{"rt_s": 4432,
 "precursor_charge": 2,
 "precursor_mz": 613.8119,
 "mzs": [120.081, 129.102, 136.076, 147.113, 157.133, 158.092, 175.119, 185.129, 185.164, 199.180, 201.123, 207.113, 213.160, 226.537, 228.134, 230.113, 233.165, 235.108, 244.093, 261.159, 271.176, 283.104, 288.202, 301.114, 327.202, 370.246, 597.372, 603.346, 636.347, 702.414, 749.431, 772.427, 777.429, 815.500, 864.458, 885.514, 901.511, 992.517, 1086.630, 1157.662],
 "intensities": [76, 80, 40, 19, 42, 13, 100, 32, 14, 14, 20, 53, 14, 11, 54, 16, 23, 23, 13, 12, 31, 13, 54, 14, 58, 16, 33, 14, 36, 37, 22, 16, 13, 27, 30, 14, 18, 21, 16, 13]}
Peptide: SFQDISFLNR
Conf.: 0.98
Mods: none | Monoisotopic mass: 1225.6091 Da | Error: +0.1 ppm | Intensity explained: 32% | Cleavages seen: 5 of 9 | Neutral mass: 1225.609 Da | Specificity: one end was not made by the enzyme | Order not shown by the fragments: S1-F2, S6-N9
Marked peaks: 175.119: y1, 636.347: y5, 749.431: y6, 864.458: y7, 992.517: y8, 235.108: b2, 158.092: y1-NH3, 207.113: a2, 120.081: F immonium

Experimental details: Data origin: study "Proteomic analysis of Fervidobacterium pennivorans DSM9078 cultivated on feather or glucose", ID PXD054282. The sample originates from Fervidobacterium pennivorans DSM 9078. The sample: strain: DSM 9078; genome: CP003260. Digested with trypsin. The experiment used Orbitrap Exploris 480 as its mass spectrometer.